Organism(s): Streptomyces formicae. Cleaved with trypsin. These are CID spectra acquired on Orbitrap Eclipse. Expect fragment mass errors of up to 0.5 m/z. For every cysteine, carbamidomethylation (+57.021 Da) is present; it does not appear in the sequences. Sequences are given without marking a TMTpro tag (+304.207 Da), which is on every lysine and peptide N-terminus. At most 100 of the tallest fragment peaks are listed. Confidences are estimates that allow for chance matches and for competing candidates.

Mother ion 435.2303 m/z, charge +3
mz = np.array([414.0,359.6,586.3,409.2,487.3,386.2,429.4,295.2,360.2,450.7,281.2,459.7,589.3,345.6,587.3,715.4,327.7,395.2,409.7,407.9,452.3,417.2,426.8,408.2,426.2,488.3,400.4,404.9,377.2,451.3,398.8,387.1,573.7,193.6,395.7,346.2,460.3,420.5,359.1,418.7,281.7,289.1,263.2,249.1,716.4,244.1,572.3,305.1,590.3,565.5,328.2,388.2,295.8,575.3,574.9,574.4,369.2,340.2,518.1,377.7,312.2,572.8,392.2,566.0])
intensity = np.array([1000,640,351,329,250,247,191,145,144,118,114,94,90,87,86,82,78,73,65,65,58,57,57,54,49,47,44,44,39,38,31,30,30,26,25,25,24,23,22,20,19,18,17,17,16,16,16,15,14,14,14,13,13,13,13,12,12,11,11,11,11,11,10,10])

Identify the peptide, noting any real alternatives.
* M(ox)HEVTPGGR 99%

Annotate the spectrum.
y4 at 386.2; y4++ at 193.6; y5 at 487.3; y6 at 586.3; y7 at 715.4; y8++ at 426.8; b1 at 452.3; b2 at 589.3; b2++ at 295.2; b3++ at 359.6; b4++ at 409.2; b5++ at 459.7; b5-H2O++ at 450.7; precursor-H2O+++ at 429.4; y4 M+1 at 387.1; y5 M+1 at 488.3; y6 M+1 at 587.3; b2 M+1 at 590.3; y7 M+1 at 716.4

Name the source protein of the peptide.
Phosphate transport ATP-binding protein PstB (KY5_3812, A0A291QAK4), residues 53 to 61 (shared; other genes: 1).